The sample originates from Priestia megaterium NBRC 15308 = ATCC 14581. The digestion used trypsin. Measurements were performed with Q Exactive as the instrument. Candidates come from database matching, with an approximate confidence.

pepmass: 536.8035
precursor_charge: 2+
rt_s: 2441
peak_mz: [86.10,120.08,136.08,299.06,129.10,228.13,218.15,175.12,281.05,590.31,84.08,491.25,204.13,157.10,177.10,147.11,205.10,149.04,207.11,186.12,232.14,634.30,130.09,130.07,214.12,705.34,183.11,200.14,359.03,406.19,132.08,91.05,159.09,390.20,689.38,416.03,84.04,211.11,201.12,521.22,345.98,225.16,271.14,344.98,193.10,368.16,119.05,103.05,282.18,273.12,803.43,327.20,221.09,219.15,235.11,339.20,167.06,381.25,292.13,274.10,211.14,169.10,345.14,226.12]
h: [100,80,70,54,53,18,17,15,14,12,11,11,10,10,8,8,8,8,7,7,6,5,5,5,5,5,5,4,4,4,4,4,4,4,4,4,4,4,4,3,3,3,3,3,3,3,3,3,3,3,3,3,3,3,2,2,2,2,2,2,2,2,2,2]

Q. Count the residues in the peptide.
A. The peptide has 11 residues.

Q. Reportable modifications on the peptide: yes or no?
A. Nope.

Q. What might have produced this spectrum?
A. GVINVVTGDAK
Probability: 99%

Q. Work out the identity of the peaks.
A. immonium L/I (86.10) | a2 (129.10) | y2 (218.15) | y6 (590.31) | immonium K-NH3 (84.08) | y5 (491.25) | b2 (157.10) | y1 (147.11) | y1-NH3 (130.09) | y2-H2O (200.14) | y4 (390.20) | y7 (689.38) | y2-NH3 (201.12) | y8 (803.43) | TGD internal (274.10) | TGDA internal (345.14)

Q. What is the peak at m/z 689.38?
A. At m/z 689.38 the ion is y7, which denotes the last 7 residues (VVTGDAK), charge 1+.

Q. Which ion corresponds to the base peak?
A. For m/z 86.10, the assignment is immonium L/I: the immonium ion of leucine or isoleucine.

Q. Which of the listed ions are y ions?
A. y1, y2, y4, y5, y6, y7 and y8.